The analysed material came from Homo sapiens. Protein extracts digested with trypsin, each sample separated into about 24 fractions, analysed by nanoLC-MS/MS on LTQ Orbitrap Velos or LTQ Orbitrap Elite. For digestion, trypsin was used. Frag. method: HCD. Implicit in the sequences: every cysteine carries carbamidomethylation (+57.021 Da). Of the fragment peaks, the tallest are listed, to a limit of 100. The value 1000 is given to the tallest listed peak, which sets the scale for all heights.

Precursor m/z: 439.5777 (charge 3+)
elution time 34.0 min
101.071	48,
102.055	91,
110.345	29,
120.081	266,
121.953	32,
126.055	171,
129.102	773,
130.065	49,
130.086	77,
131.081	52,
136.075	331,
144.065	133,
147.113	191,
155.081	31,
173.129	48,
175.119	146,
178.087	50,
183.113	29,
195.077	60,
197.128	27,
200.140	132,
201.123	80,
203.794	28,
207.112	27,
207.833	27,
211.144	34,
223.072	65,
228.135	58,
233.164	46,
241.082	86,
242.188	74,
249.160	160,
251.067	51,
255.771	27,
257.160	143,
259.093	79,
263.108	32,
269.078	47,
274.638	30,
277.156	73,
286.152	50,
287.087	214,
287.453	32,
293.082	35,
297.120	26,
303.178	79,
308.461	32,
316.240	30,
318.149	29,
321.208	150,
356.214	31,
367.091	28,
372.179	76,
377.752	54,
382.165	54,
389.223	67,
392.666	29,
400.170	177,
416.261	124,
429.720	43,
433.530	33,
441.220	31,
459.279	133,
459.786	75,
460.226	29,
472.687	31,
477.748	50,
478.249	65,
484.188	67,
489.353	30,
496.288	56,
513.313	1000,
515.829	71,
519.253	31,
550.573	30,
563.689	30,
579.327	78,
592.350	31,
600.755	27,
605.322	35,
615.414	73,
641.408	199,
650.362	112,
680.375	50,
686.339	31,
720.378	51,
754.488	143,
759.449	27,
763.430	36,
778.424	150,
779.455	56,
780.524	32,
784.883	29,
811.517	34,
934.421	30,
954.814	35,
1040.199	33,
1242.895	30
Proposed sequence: [+42.0106]-EDLYLKPIQR
How sure: 99%
Formula: C60H97N15O18; Precursor mass error: -1.8 ppm; Matched intensity: 47%; Bond coverage: 8 of 9; From protein: Elongation factor 2 (EEF2, P13639); Organism: Homo sapiens; Residues the ladder does not order: E1-D2
Explained peaks: 513.313 y4; 136.075 imm Y; 287.087 b2; 641.408 y5; 400.170 b3; 249.160 internal LY-CO; 321.208 y5++; 175.119 y1; 257.160 y4++; 754.488 y6; 144.065 a1; 459.279 y7++; 416.261 y3; 102.055 imm E; 259.093 a2; 303.178 y2; 372.179 a3; 242.188 internal LK; 277.156 internal LY; 515.829 y8++; 496.288 y4-NH3; 382.165 b3-H2O; 377.752 y6++; 286.152 y2-NH3; 101.071 imm Q; 269.078 b2-H2O; 211.144 internal PI